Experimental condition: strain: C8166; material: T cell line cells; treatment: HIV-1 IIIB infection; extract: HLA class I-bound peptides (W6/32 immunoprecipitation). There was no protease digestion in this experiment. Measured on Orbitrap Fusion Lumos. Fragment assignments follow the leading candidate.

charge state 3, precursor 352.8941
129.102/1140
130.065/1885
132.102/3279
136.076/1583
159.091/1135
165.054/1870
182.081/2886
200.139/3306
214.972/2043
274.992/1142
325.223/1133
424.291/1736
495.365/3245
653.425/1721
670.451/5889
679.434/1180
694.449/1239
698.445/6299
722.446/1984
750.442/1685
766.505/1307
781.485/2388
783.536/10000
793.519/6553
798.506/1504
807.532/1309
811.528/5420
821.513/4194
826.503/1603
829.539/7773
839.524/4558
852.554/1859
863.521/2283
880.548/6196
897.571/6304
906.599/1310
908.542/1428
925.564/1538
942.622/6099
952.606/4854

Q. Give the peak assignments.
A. 132.10 y1, 829.54 y6, 942.62 y7, 826.50 b6, 925.56 b7, 908.54 b7-NH3, 200.14 a2, 798.51 a6, 897.57 a7, 159.09 immonium W

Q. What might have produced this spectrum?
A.
  NIKRKWVL (prob. 0.98)

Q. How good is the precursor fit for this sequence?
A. The calculated m/z equals 352.8941; accordingly, the error equals +0.1 ppm.

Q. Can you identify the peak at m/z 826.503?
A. It is b6 at m/z 826.503: the first 6 residues (NIKRKW), charge 1+.